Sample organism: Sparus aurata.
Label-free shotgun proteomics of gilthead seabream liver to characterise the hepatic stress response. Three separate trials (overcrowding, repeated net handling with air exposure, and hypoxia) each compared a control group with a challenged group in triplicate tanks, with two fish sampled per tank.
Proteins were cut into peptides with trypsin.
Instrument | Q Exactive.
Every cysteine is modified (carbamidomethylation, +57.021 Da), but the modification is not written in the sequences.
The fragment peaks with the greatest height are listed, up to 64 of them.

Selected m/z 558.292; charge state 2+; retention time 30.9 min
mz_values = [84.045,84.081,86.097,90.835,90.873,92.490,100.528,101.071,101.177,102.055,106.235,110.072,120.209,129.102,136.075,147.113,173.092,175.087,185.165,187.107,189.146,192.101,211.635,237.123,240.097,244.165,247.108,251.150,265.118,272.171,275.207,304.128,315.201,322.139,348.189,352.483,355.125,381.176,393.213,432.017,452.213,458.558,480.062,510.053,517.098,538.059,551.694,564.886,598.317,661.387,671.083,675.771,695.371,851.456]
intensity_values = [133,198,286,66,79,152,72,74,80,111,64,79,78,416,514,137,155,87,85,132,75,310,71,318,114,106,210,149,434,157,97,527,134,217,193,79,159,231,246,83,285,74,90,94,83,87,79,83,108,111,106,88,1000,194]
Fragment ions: K-NH3 immonium (84.081), y1-H2O (129.102), Y immonium (136.075), y1 (147.113), a2 (237.123), y2 (244.165), b2-H2O (247.108), b2 (265.118), b3-H2O (304.128), y3 (315.201), b3 (322.139), y7(2+) (348.189), PPAD internal (381.176), PPADA internal (452.213), y6 (598.317), y7 (695.371), y9 (851.456)
Proposed peptides:
* YTGVPPADAPK (prob. 99%)
Modified residues: none
Chemical formula: C51H78N12O16
Explained intensity: 56%
Bond coverage: 7 of 10
Measured neutral mass: 1114.569 Da